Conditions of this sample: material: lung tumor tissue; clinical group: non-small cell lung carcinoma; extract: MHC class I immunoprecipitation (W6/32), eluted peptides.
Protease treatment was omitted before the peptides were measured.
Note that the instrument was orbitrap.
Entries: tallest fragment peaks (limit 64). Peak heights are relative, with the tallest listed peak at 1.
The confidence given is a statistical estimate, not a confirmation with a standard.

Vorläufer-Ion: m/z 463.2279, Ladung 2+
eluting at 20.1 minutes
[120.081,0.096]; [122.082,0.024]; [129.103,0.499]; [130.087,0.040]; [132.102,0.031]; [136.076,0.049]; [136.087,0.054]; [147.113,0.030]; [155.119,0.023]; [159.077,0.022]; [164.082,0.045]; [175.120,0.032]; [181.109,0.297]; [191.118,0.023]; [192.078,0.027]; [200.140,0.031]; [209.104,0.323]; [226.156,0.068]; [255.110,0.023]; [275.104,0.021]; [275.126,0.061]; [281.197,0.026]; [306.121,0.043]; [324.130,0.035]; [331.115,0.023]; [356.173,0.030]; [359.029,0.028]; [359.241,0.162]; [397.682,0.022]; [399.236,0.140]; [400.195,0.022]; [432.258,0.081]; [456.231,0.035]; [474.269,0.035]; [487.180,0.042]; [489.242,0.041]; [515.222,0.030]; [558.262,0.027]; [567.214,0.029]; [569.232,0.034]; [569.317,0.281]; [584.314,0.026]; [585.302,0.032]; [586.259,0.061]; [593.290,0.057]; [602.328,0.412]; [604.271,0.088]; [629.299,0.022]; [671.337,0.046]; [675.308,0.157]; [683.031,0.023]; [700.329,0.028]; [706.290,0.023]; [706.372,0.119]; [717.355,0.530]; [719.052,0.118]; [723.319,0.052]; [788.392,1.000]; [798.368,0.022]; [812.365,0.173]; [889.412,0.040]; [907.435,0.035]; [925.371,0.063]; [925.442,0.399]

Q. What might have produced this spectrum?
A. HADQDRAL
ID confidence: 99%

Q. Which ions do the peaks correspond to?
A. 132.102 y1, 181.109 a2, 209.104 b2, 275.104 b5-H2O++, 306.121 b3-H2O, 324.130 b3, 359.241 y3, 397.682 b7++, 400.195 int QDR, 474.269 y4, 515.222 int DQDR, 567.214 b5, 584.314 y5-H2O, 585.302 y5-NH3, 602.328 y5, 700.329 y6-NH3, 706.290 b6-NH3, 717.355 y6, 723.319 b6, 788.392 y7

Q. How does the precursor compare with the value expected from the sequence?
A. The m/z should be 463.2279 in theory, so the error is -0.1 ppm.

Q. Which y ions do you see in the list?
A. y1, y3, y4, y5, y6 and y7.